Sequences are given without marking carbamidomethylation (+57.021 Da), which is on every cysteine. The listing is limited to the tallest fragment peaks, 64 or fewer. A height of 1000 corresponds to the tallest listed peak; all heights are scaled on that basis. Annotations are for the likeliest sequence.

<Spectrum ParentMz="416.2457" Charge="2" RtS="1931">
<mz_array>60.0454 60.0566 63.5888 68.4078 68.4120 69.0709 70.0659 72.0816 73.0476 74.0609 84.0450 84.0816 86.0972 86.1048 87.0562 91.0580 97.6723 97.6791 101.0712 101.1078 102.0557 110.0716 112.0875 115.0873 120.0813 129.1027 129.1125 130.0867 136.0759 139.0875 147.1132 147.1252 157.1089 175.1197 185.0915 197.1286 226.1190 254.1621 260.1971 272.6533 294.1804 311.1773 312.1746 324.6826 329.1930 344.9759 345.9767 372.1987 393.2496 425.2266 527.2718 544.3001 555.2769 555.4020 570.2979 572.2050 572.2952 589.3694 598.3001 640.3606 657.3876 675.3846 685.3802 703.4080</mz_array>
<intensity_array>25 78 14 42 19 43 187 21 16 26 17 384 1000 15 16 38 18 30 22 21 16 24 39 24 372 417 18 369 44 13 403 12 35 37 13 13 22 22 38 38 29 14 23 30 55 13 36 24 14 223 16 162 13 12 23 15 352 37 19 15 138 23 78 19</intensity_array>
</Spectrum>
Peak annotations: 147.1132: y1 | 260.1971: y2 | 675.3846: y6 | 254.1621: b2 | 425.2266: b4 | 572.2952: b5 | 685.3802: b6 | 129.1027: y1-H2O | 130.0867: y1-NH3 | 129.1125: a1 | 544.3001: a5 | 657.3876: a6 | 70.0659: imm. P | 84.0816: imm. K-NH3 | 86.0972: imm. L/I | 87.0562: imm. N | 101.1078: imm. K | 112.0875: imm. R-NH3 | 120.0813: imm. F
Candidate peptides:
- RPGNFIK - 99%
Modifications: none; Matched intensity: 79%; Bond coverage: 5 of 6; Neutral mass: 830.477 Da

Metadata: Species in the dataset: Leishmania tarentolae and Trypanosoma cruzi cruzi. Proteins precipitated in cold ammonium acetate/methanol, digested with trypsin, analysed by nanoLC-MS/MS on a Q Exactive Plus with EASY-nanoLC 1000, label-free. Digestion: trypsin. For these spectra the fragmentation method was HCD.